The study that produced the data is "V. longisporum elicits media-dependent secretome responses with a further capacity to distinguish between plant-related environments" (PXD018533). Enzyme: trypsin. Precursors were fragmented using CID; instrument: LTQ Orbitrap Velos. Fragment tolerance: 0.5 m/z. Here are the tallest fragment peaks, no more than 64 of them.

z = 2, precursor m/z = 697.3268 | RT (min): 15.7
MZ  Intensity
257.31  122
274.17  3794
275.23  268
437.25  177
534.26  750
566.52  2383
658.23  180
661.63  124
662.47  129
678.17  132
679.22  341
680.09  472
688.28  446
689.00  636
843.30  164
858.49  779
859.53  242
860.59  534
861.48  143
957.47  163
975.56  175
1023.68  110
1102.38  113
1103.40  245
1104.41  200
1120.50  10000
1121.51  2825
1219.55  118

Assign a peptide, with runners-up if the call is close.
FDRDQAANSDVR (confidence 99%)

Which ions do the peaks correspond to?
274.17 y2
534.26 b4
566.52 y10²⁺
688.28 precursor-H2O²⁺
860.59 y8
861.48 y8 isotope
1103.40 b10-NH3
1104.41 b10-NH3 isotope
1120.50 b10
1121.51 b10 isotope

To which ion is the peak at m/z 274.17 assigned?
That peak, m/z 274.17, is y2: the last 2 residues (VR), charge 1+.